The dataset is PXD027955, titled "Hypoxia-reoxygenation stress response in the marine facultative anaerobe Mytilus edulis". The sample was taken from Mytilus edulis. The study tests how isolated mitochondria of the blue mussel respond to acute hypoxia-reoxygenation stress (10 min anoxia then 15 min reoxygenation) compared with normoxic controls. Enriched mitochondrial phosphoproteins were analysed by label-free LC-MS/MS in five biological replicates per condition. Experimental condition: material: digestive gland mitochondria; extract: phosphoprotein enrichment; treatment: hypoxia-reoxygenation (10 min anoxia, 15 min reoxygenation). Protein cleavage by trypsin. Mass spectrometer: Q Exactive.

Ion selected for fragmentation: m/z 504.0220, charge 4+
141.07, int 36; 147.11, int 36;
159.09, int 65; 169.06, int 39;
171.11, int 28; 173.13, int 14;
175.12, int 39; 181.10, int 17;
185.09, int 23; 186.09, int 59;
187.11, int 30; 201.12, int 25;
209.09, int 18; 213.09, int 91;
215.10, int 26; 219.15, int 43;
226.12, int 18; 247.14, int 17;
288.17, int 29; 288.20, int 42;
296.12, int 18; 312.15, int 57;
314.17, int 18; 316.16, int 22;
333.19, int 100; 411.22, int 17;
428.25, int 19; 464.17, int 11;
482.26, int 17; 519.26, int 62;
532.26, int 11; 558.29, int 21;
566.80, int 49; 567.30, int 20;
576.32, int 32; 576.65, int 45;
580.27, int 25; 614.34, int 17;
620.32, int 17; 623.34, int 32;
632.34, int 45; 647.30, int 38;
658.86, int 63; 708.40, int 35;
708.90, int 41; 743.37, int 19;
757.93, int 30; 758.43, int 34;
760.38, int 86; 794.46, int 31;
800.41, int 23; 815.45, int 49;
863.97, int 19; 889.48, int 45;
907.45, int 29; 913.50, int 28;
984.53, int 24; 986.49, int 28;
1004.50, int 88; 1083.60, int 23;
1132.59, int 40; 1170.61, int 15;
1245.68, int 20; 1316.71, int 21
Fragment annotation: y1 at 147.11, immonium W at 159.09, b2-NH3 at 169.06, int VA at 171.11, int PD-CO at 185.09, b2 at 186.09, int DV-CO at 187.11, int PD at 213.09, int DV at 215.10, int PDV at 312.15, int DVV at 314.17, y2-NH3 at 316.16, y2 at 333.19, int PDVV at 411.22, int ALKD at 428.25, int PDVVA at 482.26, y4 at 519.26, y9²⁺ at 566.80, y15³⁺ at 576.32, y15³⁺ iso1 at 576.65, b6-H2O at 580.27, y10²⁺ at 623.34, y5 at 632.34, y11²⁺ at 658.86, y12²⁺ at 708.40, y12²⁺ iso1 at 708.90, y6-H2O at 743.37, y13²⁺ at 757.93, y13²⁺ iso1 at 758.43, y14²⁺ at 815.45, y15²⁺ at 863.97, y7 at 889.48, y8-H2O at 986.49, y8 at 1004.50, y9 at 1132.59, y10 at 1245.68, y11 at 1316.71
Proposed peptide: ANTPDVVALKDKELGEWK (near certain, 99%)
Mods: none
Monoisotopic mass: 2012.0579 Da
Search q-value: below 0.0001
Neutral mass: 2012.059 Da